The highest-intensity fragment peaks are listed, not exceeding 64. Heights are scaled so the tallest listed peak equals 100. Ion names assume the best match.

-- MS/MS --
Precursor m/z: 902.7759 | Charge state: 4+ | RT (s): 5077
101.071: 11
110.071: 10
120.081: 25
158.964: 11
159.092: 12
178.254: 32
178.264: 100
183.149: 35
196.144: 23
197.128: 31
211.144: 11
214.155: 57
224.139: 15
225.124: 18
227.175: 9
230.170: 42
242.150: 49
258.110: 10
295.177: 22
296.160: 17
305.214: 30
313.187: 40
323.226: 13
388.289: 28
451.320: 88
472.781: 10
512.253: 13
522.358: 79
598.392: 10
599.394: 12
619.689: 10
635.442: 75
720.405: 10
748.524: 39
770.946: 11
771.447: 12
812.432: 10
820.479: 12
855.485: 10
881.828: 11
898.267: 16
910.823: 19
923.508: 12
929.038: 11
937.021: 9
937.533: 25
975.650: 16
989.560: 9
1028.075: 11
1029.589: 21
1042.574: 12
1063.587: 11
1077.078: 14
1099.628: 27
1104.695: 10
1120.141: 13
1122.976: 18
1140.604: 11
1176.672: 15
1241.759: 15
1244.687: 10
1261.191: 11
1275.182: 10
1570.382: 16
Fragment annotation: a1 101.071, immonium H 110.071, immonium W 159.092, int PI-28 183.149, int PI 211.144, a2 214.155, b2-18 224.139, b2-17 225.124, int II 227.175, b2 242.150, b3-18 295.177, b3-17 296.160, whole tag 305.214, b3 313.187, y1 451.320, int PIWD 512.253, y2 522.358, y3 635.442, y4 748.524, p-18(4+) 898.267, y6 975.650, b21(3+) 1029.589, y7 1104.695, y14(2+) 1120.141, y21(3+) 1122.976, y15(2+) 1176.672, y8 1241.759, b22-18(2+) 1570.382
Proposed sequence: QLAPIWDK[+304.2071]LGETYK[+304.2071]DHENIIIAK[+304.2071] (99%)
Monoisotopic mass: 3607.0595 Da; Bonds covered: 11 of 22; Taxon: Mus musculus; Stretches of unproven order: Q1-L2, P4-K8, G10-D15, N18-I19

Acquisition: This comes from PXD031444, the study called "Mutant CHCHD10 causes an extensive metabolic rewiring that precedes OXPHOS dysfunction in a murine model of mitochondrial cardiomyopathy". organism=Mus musculus. Sample conditions: material: heart. Digestion: trypsin. Instrument: Orbitrap Fusion Lumos; fragmentation: HCD.